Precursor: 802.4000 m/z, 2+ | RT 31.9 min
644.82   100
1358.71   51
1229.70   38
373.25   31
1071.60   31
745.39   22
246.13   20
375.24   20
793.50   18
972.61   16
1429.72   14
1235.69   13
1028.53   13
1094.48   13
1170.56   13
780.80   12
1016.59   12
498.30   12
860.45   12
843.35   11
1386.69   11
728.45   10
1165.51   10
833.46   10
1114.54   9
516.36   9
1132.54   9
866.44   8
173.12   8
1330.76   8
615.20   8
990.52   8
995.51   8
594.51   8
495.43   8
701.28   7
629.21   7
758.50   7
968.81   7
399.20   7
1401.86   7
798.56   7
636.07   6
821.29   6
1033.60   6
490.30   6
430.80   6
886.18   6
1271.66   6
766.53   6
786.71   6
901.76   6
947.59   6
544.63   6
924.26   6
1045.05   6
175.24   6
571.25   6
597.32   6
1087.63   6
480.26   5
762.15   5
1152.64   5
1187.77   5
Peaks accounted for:
175.24  y1 +R
246.13  y2 +A
375.24  y3 +E
490.30  y4 +D
745.39  y6 +VR
860.45  y7 +D
430.80  y7++
495.43  y8++ +E
1187.77  y10 +VV
594.51  y10++
644.82  y11++ +T
516.36  b5
1114.54  b10
1229.70  b11 +D
1358.71  b12 +E
1429.72  b13 +A
728.45  y6-NH3
843.35  y7-NH3
1071.60  y9-NH3
1170.56  y10-NH3
1271.66  y11-NH3
1386.69  y12-NH3
399.20  b4-H2O
498.30  b5-H2O
597.32  b6-H2O
173.12  a2
1330.76  a12
793.50  prec-H2O++
ID: SLDTVVEDVRDEAR
Certainty: 99%
Close rivals: n/a
Modifications: none
Molecular formula: C65H110N20O27
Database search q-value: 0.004
Stretches of unproven order: S1-D3, V9-R10

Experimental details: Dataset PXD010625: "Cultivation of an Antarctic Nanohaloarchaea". The sample: run type: fraction series; organism: Candidatus Nanohaloarchaeum antarcticus with Halorubrum lacusprofundi (enrichment co-culture); material: cells (whole cell protein extract); extract: SDS-PAGE gel slice, in-gel trypsin digest; fraction: gel slice below 52 kDa. Protein digestion was performed with trypsin. Analysis was carried out on Orbitrap Fusion Lumos. Expect fragment mass errors of up to 0.5 m/z.